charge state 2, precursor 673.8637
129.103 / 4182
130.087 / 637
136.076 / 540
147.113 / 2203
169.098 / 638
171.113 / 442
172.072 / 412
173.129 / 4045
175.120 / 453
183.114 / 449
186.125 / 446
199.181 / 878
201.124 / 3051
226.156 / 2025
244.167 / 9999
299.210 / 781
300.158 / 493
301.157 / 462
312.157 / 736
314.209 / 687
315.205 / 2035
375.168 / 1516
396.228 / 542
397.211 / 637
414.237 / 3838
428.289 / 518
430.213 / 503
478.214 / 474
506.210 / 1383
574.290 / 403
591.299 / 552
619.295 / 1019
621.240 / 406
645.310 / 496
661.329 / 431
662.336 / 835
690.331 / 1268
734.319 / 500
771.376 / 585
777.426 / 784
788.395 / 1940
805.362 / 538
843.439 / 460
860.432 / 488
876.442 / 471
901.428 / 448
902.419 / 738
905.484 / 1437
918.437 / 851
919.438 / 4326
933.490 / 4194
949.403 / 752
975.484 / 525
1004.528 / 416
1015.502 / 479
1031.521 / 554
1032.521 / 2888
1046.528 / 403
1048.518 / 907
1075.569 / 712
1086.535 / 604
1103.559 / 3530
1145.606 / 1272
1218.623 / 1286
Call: KGLDPYNMLAPK
Chance of being right: 0.99
Chemical formula: C61H99N15O17S
Monoisotopic mass: 1345.7064 Da
Matched intensity: 71%
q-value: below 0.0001
Precursor neutral mass: 1345.713 Da
Order not fixed by the main ion series: P5-N7
Annotated peaks:
129.10: y1-H2O
130.09: y1-NH3
136.08: Y immonium
147.11: y1
169.10: b2-NH3
171.11: internal-GL
186.13: b2
226.16: y2-H2O
244.17: y2
299.21: b3
315.21: y3
375.17: internal-PYN
396.23: b4-H2O
397.21: b4-NH3
414.24: b4
428.29: y4
430.21: internal-NMLA
506.21: internal-PYNM
619.30: internal-PYNML
690.33: internal-PYNMLA
771.38: b7-NH3
788.40: b7
901.43: b8-H2O
902.42: b8-NH3
919.44: b8
933.49: y8
1004.53: a9
1015.50: b9-NH3
1032.52: b9
1048.52: y9
1075.57: a10
1086.54: b10-NH3
1103.56: b10
1218.62: y11
Likely interfering peptide: TVIIEQSWGSPK [z=2] - b2 201.12, b3 314.21, y6 661.33, y8 918.44, y9 1031.52

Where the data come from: Biological source: Zalophus californianus. Experimental condition: material: cerebrospinal fluid; setting: stranded animals in rehabilitation, collected post-mortem. Peptides were generated by digestion with trypsin. Measurements were performed with Orbitrap Fusion Lumos as the instrument.